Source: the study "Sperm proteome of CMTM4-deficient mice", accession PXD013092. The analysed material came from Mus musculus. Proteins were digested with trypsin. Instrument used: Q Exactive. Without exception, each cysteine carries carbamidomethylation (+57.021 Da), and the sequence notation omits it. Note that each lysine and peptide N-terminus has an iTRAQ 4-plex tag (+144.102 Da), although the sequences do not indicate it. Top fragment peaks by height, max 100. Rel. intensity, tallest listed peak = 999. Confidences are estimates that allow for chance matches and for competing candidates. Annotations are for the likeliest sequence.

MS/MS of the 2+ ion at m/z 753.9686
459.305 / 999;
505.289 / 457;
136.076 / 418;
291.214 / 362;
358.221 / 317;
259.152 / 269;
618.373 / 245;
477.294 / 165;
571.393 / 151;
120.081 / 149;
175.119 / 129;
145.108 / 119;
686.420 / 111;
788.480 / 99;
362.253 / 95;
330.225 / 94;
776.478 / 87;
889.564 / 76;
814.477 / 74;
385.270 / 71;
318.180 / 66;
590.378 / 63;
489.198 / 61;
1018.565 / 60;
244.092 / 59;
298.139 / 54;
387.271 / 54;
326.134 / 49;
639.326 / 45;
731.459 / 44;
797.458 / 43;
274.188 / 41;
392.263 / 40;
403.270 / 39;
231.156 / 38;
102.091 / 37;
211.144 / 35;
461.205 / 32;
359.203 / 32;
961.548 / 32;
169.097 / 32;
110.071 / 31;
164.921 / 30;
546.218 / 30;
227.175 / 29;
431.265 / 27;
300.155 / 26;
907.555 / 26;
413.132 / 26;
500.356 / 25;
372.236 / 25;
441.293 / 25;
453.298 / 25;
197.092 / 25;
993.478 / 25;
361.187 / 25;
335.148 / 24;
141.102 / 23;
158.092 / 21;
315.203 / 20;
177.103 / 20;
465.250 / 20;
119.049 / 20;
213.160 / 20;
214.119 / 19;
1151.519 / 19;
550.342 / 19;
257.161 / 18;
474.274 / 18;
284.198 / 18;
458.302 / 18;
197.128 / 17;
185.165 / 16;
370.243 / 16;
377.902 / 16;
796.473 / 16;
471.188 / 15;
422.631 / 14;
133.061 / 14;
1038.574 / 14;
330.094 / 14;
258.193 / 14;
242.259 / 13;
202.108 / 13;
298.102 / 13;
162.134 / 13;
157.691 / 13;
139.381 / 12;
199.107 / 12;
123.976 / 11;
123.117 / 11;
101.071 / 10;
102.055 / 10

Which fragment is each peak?
y1 +K 291.214
y2 +A 362.253
y3 +P 459.305
y6 +GFI 776.478
y7 +L 889.564
b1 +N 259.152
b2 +V 358.221
b3 +F 505.289
b4 +L 618.373
b5 +L 731.459
b6 +G 788.480
y1-17 274.188
y3-18 441.293
a1 231.156
a2 330.225
a3 477.294
a4 590.378
internal PA-28 141.102
internal PA 169.097
internal IP 211.144
internal LL 227.175
internal LLG 284.198
internal LGF 318.180
internal FLLG 431.265
Imm-F 120.081
tag ion 145.108

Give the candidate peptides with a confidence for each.
NVFLLGFIPAK (99%)